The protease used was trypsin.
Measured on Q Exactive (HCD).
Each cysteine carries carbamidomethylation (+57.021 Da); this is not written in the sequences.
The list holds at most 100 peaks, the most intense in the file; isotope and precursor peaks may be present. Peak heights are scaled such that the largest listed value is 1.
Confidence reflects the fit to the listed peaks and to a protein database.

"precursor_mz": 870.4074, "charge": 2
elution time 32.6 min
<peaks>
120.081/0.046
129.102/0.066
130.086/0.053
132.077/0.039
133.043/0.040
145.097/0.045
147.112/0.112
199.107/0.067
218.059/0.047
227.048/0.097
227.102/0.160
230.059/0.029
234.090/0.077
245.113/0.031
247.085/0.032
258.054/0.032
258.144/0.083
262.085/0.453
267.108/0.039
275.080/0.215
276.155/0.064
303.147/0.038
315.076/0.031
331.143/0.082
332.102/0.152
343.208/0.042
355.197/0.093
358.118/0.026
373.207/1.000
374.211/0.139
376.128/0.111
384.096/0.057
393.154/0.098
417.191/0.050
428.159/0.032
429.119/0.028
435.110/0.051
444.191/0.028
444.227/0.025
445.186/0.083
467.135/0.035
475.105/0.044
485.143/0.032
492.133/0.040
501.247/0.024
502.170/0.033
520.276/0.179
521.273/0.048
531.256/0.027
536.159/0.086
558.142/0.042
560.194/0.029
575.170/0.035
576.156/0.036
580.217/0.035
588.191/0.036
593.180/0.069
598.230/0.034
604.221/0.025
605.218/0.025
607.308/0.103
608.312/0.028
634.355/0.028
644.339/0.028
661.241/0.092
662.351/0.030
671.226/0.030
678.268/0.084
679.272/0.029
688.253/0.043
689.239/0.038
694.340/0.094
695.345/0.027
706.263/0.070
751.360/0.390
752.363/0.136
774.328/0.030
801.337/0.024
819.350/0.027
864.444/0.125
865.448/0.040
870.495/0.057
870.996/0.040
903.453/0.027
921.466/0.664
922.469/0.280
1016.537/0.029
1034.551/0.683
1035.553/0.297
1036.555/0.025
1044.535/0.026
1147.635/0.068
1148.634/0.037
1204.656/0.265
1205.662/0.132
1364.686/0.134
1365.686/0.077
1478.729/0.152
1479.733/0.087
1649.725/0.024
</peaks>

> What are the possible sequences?
1) TCNCGILGLGSSFPEK	high, 99%

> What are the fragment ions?
ion	m/z
y_3	373.207
y_10	1034.551
y_9	921.466
b_2	262.085
y_7	751.360
y_10 iso1	1035.553
y_9 iso1	922.469
y_12	1204.656
CN internal	275.080
y_4	520.276
PE internal	227.102
NCG internal	332.102
y_14	1478.729
y_3 iso1	374.211
y_7 iso1	752.363
y_13	1364.686
y_12 iso1	1205.662
y_8	864.444
y_1	147.112
b_3	376.128
y_5	607.308
y_6	694.340
y_3-H2O	355.197
y_14 iso1	1479.733
b_4	536.159
a_6	678.268
y_2-H2O	258.144
NCGI internal	445.186
CGI internal	331.143
y_13 iso1	1365.686
a_2	234.090
b_6	706.263
b_5	593.180
y_11	1147.635
PE-CO internal	199.107
y_1-H2O	129.102
y_2	276.155
y_1-NH3	130.086
CNC internal	435.110
CG internal	218.059
immonium F	120.081
b_6-H2O	688.253
immonium C(cam)	133.043
CNCG internal	492.133
y_8 iso1	865.448
b_6-NH3	689.239
y_11 iso1	1148.634
b_5-NH3	576.156
b_5-H2O	575.170
CN-CO internal	247.085
y_10-H2O	1016.537
a_6 iso1	679.272
y_5 iso1	608.312
b_7	819.350
y_6 iso1	695.345
y_9-H2O	903.453
b_3-H2O	358.118
y_10 iso2	1036.555
CGIL internal	444.227
b_7-H2O	801.337

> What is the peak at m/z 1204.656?
Ion: y_12. m/z: 1204.656. Corresponds to the last 12 residues (GILGLGSSFPEK), charge 1+.

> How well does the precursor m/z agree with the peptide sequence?
Calc. m/z 870.4082, error -0.9 ppm.

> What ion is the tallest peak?
m/z 373.207 is assigned as y_3, that is, the last 3 residues (PEK), charge 1+.